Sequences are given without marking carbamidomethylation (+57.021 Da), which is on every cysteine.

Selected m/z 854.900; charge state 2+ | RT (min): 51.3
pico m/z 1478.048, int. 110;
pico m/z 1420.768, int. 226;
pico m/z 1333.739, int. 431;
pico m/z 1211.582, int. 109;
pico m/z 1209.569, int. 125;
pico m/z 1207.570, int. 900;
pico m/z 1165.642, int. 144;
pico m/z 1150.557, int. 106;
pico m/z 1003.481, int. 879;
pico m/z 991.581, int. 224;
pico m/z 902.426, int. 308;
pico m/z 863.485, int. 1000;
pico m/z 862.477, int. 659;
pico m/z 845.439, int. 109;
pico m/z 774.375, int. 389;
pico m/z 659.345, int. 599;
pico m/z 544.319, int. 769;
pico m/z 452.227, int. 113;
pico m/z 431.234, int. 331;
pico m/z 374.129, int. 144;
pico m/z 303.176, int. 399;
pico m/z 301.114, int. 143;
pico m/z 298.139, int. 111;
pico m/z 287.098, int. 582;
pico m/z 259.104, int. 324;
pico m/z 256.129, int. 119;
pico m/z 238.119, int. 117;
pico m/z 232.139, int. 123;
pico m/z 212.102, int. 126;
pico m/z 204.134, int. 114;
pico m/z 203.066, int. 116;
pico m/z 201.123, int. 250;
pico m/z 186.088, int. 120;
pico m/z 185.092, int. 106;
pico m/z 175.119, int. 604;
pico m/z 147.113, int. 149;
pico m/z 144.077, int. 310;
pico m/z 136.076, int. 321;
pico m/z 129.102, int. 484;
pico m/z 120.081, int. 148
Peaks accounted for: 175.119: y1 +R | 232.139: y2 +G | 303.176: y3 +A | 431.234: y4 +Q | 544.319: y5 +I | 659.345: y6 +D | 774.375: y7 +D | 902.426: y8 +Q | 1003.481: y9 +T | 1150.557: y10 +F | 1207.570: y11 +G | 201.123: b2 +LS | 298.139: b3-H2O | 186.088: internal GQ | 203.066: internal SD | 301.114: internal DGQ | 120.081: immonium F
Best match: LSDGQGFTQDDIQAGR isolated at M+1
How sure: 0.90
Alternatives: none
Molecular formula: C70H110N22O28
Monoisotopic mass: 1706.7860 Da
Explained intensity: 51%
Backbone bonds with an ion: 12 of 15
Order taken from the database: L1-S2, D3-Q5

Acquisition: The sample was sourced from Homo sapiens. Sample details: material: lymph node metastasis tissue; clinical group: metastatic melanoma; extract: tryptic peptides, SCX fractionated; method: nano-LC C18, Q Exactive top10 DDA; fraction: SCX fraction 60 mM KCl. Protein cleavage by trypsin. These are HCD spectra.